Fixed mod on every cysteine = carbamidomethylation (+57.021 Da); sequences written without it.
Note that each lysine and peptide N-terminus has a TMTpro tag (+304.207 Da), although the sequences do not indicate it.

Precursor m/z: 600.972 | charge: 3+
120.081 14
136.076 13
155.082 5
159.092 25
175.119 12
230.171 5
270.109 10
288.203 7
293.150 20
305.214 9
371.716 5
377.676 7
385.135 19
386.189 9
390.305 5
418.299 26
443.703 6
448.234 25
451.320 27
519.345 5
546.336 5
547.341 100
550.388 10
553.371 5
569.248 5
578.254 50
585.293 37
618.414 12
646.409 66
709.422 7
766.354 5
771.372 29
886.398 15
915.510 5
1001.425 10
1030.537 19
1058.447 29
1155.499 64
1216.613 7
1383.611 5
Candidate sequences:
- IEVPGDDWHCLR 99%
Elemental formula: C73[13C]7H122N20[15N]2O23S | Bond coverage: 11 of 11 | Organism: Mus musculus | Neutral mass: 1799.894 Da | Order not shown by the fragments: none
Fragment annotation: 155.082 [int(PG)] | 159.092 [imm. W] | 175.119 [y1] | 270.109 [int(PGD)] | 288.203 [y2] | 293.150 [y4(2+)] | 305.214 [intact tag] | 377.676 [y5-NH3(2+)] | 385.135 [int(PGDD)] | 386.189 [y5(2+)] | 390.305 [a1] | 418.299 [b1] | 443.703 [y6(2+)] | 448.234 [y3] | 519.345 [a2] | 547.341 [b2] | 569.248 [y9-H2O(2+)] | 578.254 [y9(2+)] | 585.293 [y4] | 618.414 [a3] | 646.409 [b3] | 771.372 [y5] | 886.398 [y6] | 915.510 [b6] | 1001.425 [y7] | 1030.537 [b7] | 1058.447 [y8] | 1155.499 [y9] | 1216.613 [b8] | 1383.611 [y11]

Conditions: Biological source: Mus musculus. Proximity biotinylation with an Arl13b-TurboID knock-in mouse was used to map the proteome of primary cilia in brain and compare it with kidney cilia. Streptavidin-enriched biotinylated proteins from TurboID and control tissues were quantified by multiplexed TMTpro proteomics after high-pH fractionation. Sample conditions: extract: streptavidin-enriched biotinylated proteins; fraction: fraction 5. Proteins were proteolysed with trypsin. Fragmentation = HCD.